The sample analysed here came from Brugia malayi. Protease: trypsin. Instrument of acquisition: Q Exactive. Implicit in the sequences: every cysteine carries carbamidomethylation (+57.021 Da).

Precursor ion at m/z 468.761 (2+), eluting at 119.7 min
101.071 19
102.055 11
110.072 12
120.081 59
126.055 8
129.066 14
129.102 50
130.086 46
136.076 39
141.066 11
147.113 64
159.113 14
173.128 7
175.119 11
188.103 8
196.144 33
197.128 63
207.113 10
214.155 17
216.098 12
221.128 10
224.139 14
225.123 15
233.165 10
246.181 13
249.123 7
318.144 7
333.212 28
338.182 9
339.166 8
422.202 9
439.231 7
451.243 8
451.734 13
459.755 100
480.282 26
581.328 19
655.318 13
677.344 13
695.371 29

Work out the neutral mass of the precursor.
Subtract 1.00728 from the m/z and multiply the result by 2: 935.507 Da.

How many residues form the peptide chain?
It has 8 residues.

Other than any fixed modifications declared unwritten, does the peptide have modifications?
No modification to report.

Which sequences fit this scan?
QLNTFSVK, probability 99%

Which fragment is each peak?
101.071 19 a1
102.055 11 none
110.072 12 none
120.081 59 immonium F
126.055 8 none
129.066 14 none
129.102 50 y1-H2O
130.086 46 y1-NH3
136.076 39 none
141.066 11 none
147.113 64 y1
159.113 14 none
173.128 7 none
175.119 11 none
188.103 8 internal NT-CO
196.144 33 none
197.128 63 none
207.113 10 none
214.155 17 a2
216.098 12 internal NT
221.128 10 internal TF-CO
224.139 14 b2-H2O
225.123 15 b2-NH3
233.165 10 none
246.181 13 y2
249.123 7 internal TF
318.144 7 none
333.212 28 y3
338.182 9 b3-H2O
339.166 8 b3-NH3
422.202 9 none
439.231 7 b4-H2O
451.243 8 none
451.734 13 none
459.755 100 p-H2O^2
480.282 26 y4
581.328 19 y5
655.318 13 none
677.344 13 none
695.371 29 y6